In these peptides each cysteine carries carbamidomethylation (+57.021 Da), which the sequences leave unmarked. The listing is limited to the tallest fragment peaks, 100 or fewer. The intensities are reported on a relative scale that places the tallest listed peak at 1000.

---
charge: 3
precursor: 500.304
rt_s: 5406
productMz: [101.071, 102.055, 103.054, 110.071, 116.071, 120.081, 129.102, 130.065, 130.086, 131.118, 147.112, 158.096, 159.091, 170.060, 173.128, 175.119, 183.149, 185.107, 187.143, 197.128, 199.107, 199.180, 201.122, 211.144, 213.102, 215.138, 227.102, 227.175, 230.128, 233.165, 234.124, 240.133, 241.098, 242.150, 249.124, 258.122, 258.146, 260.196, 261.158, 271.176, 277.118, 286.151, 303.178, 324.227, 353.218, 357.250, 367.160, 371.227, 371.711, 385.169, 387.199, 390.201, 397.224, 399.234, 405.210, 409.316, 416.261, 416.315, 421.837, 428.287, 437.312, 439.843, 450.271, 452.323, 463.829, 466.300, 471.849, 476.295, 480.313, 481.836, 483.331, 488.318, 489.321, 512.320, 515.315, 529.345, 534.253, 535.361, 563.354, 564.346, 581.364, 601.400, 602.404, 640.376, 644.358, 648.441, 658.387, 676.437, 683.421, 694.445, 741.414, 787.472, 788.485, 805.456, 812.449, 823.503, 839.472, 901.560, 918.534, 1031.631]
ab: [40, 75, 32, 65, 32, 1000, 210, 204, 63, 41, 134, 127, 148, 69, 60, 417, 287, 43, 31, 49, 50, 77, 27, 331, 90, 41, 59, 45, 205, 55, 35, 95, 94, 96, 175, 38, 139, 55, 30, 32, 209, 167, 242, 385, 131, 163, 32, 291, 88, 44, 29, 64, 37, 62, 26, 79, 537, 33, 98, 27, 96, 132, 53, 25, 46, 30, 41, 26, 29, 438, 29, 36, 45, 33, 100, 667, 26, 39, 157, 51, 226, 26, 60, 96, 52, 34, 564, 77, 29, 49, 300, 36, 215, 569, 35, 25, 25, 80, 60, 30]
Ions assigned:
101.071  imm. Q
102.055  a_1
120.081  imm. F
175.119  y_1
183.149  int(PL-28)
199.180  int(LL-28)
211.144  int(PL)
227.175  int(LL)
233.165  int(IF-28)
240.133  b_2-18
242.150  int(LQ)
249.124  int(FE-28)
258.146  b_2
261.158  int(IF)
277.118  int(FE)
286.151  y_2-17
303.178  y_2
324.227  int(PLL)
390.201  int(IFE)
399.234  y_3-17
416.261  y_3
437.312  int(PLLI)
450.271  b_4-18
452.323  int(KPLL)
512.320  y_4-17
529.345  y_4
563.354  b_5-18
581.364  b_5
640.376  y_5-18
658.387  y_5
676.437  b_6-18
694.445  b_6
805.456  y_6
823.503  b_7-18
918.534  y_7
1031.631  y_8
Putative peptide: EKPLLIFEILQR
Est. probability: 95%
Intensity explained: 59%; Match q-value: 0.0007; From protein: RNA polymerase II-associated protein 3 (RPAP3, Q9H6T3); Protein's organism: Homo sapiens; Residues whose order the peaks leave open: E1-K2, P3-L4

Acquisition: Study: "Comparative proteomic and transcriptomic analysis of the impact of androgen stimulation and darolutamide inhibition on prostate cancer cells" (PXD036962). The sample analysed here came from Homo sapiens. Sample conditions: strain: VCaP; material: prostate cancer cell line. Enzyme used for proteolysis: trypsin. Spectra were recorded on Q Exactive Plus using HCD fragmentation.